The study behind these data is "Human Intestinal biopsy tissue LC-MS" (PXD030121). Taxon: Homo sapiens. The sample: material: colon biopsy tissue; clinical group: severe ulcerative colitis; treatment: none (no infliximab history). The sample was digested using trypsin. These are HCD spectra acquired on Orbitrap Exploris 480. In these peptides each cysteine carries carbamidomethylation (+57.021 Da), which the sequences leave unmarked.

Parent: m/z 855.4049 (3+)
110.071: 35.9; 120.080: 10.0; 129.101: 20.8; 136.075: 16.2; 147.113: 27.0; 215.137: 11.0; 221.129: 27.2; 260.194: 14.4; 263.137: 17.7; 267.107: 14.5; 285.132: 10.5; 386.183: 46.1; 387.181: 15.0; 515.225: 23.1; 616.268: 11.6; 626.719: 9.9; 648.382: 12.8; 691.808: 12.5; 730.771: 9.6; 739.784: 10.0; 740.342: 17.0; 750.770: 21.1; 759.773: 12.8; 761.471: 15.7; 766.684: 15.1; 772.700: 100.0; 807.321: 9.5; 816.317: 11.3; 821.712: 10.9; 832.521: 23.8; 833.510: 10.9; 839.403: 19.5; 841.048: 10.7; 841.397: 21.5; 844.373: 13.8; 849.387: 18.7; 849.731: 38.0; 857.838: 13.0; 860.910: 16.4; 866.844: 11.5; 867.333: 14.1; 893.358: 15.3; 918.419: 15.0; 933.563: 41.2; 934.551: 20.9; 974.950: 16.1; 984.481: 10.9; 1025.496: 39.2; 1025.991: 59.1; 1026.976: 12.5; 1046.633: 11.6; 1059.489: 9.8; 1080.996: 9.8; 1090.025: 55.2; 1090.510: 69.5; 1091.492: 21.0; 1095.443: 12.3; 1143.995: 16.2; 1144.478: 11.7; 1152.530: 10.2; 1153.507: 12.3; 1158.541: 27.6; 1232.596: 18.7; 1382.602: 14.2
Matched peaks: no ion series assigned
ID: unknown
Precursor neutral mass: 2563.193 Da